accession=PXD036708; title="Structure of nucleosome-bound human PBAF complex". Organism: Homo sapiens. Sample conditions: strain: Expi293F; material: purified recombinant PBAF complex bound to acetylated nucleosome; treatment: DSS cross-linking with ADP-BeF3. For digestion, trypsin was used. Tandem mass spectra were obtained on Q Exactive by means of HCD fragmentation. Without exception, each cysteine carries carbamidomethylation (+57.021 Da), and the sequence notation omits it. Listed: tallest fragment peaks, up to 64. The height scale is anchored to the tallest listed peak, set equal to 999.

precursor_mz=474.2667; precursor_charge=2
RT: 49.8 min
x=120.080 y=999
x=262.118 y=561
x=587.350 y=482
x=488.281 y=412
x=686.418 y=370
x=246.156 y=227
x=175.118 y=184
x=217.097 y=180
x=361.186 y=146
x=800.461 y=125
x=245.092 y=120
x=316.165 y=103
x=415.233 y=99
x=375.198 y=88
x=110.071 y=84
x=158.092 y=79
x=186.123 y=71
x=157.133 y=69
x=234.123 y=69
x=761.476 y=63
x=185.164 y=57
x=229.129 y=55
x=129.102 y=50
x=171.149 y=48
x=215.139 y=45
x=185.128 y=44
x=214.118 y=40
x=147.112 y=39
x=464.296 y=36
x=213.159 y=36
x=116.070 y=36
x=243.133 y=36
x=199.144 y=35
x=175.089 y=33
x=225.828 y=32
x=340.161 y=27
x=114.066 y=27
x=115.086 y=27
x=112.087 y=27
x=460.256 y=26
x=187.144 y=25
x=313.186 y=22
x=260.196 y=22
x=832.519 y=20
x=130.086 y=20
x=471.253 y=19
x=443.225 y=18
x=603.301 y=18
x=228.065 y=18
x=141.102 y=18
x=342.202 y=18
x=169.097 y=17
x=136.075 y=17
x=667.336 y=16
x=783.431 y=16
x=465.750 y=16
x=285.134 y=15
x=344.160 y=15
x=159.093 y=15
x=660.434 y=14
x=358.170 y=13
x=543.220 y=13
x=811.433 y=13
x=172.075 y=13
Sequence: FNVVLEAR
Confidence: almost certain, 99%
Modifications: none; Formula: C43H70N12O12; Calculated mass: 946.5236 Da; Bonds covered: 7 of 7; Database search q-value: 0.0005; Protein match: Protein polybromo-1 (PBRM1, Q86U86); Protein's organism: Homo sapiens; Precursor neutral mass: 946.519 Da; Peptide ends: one end was not made by the enzyme; Order not fixed by the main ion series: none
Fragment matches:
* 112.087 = imm R-NH3
* 120.080 = imm F
* 158.092 = y1-NH3
* 159.093 = y1-NH3 13C
* 171.149 = int VV-CO
* 175.118 = y1
* 185.164 = int VL-CO
* 186.123 = int NV-CO
* 199.144 = int VV
* 213.159 = int VL
* 214.118 = int NV
* 215.139 = int LE-CO
* 229.129 = y2-NH3
* 234.123 = a2
* 243.133 = int LE
* 245.092 = b2-NH3
* 246.156 = y2
* 262.118 = b2
* 313.186 = int NVV
* 342.202 = int VLE
* 344.160 = b3-NH3
* 358.170 = y3-NH3
* 361.186 = b3
* 375.198 = y3
* 443.225 = b4-NH3
* 460.256 = b4
* 465.750 = precursor-NH3++
* 471.253 = y4-NH3
* 488.281 = y4
* 587.350 = y5
* 686.418 = y6
* 783.431 = y7-NH3
* 800.461 = y7